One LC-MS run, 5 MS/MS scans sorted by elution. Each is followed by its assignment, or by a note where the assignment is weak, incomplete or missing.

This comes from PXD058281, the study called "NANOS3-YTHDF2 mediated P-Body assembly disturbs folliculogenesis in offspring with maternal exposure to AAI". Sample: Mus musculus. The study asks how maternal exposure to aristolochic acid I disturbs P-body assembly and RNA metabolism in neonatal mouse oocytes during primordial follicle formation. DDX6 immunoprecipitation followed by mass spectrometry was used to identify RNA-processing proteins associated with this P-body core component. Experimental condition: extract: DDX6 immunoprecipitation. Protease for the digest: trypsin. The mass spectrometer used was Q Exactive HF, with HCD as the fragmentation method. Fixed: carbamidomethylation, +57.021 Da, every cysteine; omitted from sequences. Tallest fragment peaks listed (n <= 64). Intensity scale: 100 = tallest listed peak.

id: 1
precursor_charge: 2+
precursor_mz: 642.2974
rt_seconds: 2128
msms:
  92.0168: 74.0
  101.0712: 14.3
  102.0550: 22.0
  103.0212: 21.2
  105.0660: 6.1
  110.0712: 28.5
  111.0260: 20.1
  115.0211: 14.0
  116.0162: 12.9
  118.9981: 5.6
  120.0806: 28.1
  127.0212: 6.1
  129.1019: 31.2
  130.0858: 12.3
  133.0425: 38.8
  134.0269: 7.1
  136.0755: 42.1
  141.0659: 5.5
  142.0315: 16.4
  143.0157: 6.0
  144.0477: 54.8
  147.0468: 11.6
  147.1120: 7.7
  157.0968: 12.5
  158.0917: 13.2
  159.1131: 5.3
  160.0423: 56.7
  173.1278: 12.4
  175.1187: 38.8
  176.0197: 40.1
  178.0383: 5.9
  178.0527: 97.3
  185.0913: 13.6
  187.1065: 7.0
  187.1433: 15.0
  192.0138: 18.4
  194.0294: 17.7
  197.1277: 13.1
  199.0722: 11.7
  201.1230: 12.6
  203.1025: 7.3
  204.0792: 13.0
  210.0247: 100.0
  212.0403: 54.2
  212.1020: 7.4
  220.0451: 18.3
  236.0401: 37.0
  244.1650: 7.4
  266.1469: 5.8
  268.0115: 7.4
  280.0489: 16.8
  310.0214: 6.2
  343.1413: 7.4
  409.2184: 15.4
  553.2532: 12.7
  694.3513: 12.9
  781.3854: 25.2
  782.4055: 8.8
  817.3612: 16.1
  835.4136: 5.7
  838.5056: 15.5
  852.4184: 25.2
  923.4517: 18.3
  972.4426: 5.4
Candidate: unidentified

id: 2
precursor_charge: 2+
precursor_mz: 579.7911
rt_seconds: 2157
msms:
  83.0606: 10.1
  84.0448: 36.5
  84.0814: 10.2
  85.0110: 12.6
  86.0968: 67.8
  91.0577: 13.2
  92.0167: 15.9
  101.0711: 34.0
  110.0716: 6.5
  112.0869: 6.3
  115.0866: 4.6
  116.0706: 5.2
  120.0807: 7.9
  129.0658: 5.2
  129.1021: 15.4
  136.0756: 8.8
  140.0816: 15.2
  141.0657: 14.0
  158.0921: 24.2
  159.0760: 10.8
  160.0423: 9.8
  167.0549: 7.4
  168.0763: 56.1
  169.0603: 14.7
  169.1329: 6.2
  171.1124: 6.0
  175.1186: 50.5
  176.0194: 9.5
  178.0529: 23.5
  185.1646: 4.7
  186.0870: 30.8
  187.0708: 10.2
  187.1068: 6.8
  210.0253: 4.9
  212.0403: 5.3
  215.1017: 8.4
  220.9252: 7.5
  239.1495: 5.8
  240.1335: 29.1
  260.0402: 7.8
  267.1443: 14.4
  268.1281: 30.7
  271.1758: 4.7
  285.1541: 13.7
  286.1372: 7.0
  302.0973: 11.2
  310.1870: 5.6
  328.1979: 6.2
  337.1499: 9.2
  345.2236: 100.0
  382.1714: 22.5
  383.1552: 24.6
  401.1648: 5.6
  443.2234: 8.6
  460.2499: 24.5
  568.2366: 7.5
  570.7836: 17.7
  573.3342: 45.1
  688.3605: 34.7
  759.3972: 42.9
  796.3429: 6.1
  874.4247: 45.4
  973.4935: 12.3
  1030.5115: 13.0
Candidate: no confident match

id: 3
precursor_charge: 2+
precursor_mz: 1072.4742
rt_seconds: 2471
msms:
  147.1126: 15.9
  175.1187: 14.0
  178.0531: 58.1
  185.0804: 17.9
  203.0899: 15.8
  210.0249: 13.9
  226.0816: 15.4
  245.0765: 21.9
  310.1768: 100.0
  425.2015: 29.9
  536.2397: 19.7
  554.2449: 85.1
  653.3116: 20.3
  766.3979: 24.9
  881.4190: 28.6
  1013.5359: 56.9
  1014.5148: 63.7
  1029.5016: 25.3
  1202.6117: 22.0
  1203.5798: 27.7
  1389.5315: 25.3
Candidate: TSQNSELNNM[Oxidation]QDLVEDYK
Chance of being right: 0.90
Runners-up: none
Error: -1.7 ppm
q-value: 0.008
Protein: Keratin, type II cytoskeletal 2 epidermal (KRT2, P35908)
Peak identities:
310.1768  y2
554.2449  y4
425.2015  y3
881.4190  y7
766.3979  y6
245.0765  int ED
653.3116  y5
536.2397  y4-H2O
147.1126  y1

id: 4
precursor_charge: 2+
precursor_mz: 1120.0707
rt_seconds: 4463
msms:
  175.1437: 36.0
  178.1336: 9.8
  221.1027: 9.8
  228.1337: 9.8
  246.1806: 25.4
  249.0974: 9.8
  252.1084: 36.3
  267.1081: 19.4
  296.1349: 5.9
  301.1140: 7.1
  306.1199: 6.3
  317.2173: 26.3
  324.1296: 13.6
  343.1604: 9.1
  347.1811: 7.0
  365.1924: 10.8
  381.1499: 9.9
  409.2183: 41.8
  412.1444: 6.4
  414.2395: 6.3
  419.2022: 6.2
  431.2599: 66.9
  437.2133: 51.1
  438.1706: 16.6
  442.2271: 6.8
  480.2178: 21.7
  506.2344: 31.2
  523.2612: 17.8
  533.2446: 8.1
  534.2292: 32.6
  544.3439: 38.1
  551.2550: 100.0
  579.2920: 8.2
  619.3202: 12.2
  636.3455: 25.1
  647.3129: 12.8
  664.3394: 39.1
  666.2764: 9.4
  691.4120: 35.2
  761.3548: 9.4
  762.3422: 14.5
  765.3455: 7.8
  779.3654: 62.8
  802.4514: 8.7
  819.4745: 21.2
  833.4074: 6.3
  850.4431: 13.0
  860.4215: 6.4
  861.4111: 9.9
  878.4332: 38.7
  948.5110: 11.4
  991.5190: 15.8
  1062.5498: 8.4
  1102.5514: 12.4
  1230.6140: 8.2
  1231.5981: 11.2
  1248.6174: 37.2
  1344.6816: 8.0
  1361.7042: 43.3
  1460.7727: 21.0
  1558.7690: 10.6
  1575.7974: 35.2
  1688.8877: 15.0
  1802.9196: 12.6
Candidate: NKDGHINVQELGDVM[Oxidation]KQLGK
Chance of being right: 0.45
Runners-up: none
Peak identities:
779.3654  b7
1361.7042  y12
878.4332  b8
1248.6174  b11
317.2173  y3
819.4745  y7
1460.7727  y13
991.5190  y9
762.3422  b7-NH3
1231.5981  b11-NH3
365.1924  int HIN
861.4111  b8-NH3
761.3548  b7-H2O
802.4514  y7-NH3
1230.6140  b11-H2O
1344.6816  y12-NH3
860.4215  b8-H2O

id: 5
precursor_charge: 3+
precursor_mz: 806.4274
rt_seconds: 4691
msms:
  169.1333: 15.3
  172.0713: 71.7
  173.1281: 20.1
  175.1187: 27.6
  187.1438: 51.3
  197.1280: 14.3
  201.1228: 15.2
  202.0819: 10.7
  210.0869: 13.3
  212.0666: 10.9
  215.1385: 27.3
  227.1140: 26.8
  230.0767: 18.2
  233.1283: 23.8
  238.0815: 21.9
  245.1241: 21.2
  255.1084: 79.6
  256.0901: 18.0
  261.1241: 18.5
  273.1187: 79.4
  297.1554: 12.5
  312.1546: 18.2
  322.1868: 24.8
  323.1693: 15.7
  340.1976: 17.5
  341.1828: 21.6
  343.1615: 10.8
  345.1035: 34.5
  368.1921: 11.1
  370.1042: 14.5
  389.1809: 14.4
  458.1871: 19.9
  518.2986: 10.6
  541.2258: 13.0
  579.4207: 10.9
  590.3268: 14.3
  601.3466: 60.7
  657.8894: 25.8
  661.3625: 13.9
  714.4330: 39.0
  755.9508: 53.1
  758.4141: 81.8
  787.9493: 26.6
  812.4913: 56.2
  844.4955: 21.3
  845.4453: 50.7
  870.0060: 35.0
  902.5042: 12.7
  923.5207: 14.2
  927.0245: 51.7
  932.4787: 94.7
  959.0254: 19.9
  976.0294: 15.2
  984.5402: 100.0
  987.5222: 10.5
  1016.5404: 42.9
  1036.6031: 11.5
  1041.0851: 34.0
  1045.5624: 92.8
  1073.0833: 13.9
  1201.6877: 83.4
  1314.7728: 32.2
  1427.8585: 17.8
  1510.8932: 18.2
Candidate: no confident match